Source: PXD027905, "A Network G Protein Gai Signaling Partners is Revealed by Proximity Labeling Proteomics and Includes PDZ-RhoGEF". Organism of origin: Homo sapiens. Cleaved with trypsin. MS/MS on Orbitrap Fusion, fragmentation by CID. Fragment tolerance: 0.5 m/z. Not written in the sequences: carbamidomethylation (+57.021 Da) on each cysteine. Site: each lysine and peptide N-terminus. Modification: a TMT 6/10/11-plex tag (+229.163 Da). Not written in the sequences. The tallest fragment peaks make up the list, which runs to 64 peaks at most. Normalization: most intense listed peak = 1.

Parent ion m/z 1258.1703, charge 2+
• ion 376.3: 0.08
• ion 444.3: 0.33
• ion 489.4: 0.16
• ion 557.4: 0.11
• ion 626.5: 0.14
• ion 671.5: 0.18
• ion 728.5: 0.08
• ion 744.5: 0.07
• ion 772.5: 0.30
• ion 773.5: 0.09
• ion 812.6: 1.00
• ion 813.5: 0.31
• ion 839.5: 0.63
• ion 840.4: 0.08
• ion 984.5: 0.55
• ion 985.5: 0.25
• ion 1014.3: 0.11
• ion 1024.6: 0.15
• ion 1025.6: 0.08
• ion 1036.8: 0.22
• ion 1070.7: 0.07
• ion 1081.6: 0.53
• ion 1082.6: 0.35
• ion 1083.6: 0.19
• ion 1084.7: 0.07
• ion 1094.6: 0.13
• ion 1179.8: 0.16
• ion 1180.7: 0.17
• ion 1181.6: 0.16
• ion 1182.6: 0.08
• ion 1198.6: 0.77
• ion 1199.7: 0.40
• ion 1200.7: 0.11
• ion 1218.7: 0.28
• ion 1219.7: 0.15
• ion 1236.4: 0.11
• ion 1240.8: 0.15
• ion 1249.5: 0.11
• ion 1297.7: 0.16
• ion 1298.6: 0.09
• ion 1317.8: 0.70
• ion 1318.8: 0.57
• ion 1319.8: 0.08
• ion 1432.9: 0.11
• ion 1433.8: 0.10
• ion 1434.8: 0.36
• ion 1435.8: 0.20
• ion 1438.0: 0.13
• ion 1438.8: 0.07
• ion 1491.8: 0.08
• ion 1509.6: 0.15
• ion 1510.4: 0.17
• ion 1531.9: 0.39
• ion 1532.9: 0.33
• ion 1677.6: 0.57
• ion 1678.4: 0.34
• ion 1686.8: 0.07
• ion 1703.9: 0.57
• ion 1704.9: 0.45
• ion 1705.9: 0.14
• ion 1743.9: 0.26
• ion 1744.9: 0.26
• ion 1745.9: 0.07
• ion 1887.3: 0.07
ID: VDINTPDVDVHGPDWHLK - 0.99
Calculated mass: 2514.3273 Da; Mass error: -0.5 ppm; Explained intensity: 78%; Bond coverage: 14 of 17; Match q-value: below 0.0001; From protein: Neuroblast differentiation-associated protein AHNAK (AHNAK, Q09666); Location: 4762-4779; Organism: Homo sapiens; Measured neutral mass: 2514.326 Da; Order not shown by the fragments: V1-D2, P6-D7, P13-D14
Labelled peaks: 376.3 -> y1, 444.3 -> b2, 489.4 -> y2, 557.4 -> b3, 626.5 -> y3, 671.5 -> b4, 744.5 -> a5, 772.5 -> b5, 773.5 -> b5 isotope, 812.6 -> y4, 813.5 -> y4 isotope, 984.5 -> b7, 985.5 -> b7 isotope, 1014.3 -> b16++, 1024.6 -> y6, 1025.6 -> y6 isotope, 1036.8 -> y16++, 1070.7 -> b17++, 1081.6 -> y7, 1082.6 -> y7 isotope, 1083.6 -> b8, 1084.7 -> b8 isotope, 1180.7 -> b9-H2O, 1198.6 -> b9, 1199.7 -> b9 isotope, 1218.7 -> y8, 1219.7 -> y8 isotope, 1249.5 -> precursor-H2O++, 1297.7 -> b10, 1298.6 -> b10 isotope, 1317.8 -> y9, 1318.8 -> y9 isotope, 1432.9 -> y10, 1433.8 -> y10 isotope, 1434.8 -> b11, 1435.8 -> b11 isotope, 1491.8 -> b12, 1531.9 -> y11, 1532.9 -> y11 isotope, 1686.8 -> b14-NH3, 1703.9 -> b14, 1704.9 -> b14 isotope, 1743.9 -> y13, 1744.9 -> y13 isotope